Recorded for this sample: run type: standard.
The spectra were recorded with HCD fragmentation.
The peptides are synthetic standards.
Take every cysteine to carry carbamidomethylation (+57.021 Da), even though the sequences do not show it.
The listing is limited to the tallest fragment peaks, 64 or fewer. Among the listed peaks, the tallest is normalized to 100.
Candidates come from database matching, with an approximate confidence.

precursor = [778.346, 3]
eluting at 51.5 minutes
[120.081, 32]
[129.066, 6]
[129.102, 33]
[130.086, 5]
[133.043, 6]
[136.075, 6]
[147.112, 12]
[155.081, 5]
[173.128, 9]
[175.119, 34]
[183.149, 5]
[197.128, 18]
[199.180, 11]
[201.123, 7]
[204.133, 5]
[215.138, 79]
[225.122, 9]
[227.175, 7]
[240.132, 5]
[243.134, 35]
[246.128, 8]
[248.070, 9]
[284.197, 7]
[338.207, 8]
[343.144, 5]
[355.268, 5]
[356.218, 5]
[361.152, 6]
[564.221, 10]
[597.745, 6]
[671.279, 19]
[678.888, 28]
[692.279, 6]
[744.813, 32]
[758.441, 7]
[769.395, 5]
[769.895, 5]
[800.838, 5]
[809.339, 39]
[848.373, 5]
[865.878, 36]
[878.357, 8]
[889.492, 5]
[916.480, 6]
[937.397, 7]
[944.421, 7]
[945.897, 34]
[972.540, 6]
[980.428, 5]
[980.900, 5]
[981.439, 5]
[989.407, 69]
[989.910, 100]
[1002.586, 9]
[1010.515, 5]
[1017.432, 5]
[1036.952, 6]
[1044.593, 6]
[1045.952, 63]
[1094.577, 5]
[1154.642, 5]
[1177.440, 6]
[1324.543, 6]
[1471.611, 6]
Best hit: EILSCLEFFCRWQGCGDR
Assignment confidence: firm, 99%
Runners-up: none close
Mods: only the fixed ones
Molecular formula: C100H149N29O30S3
Intensity explained: 74%
Bonds covered: 12 of 17
Order taken from the database: E1-I2, C10-R11, G14-D17
Fragment assignments: [(120.081, "imm F"), (133.043, "imm C(cam)"), (173.128, "int. LS-CO"), (175.119, "y1"), (199.180, "int. IL-CO"), (201.123, "int. LS"), (215.138, "a2"), (225.122, "b2-H2O"), (227.175, "int. IL"), (243.134, "b2"), (248.070, "int. SC"), (338.207, "b3-H2O"), (343.144, "int. LSC-H2O"), (356.218, "b3"), (361.152, "int. LSC"), (564.221, "y5"), (597.745, "y9²⁺"), (671.279, "y10²⁺"), (692.279, "y6"), (744.813, "y11²⁺"), (809.339, "y12²⁺"), (865.878, "y13²⁺"), (878.357, "y7"), (945.897, "y14²⁺"), (980.900, "y15-NH3²⁺"), (989.407, "y15²⁺"), (989.910, "y15²⁺ M+1"), (1017.432, "y8-NH3"), (1036.952, "y16-H2O²⁺"), (1045.952, "y16²⁺"), (1324.543, "y10-NH3"), (1471.611, "y11-NH3")]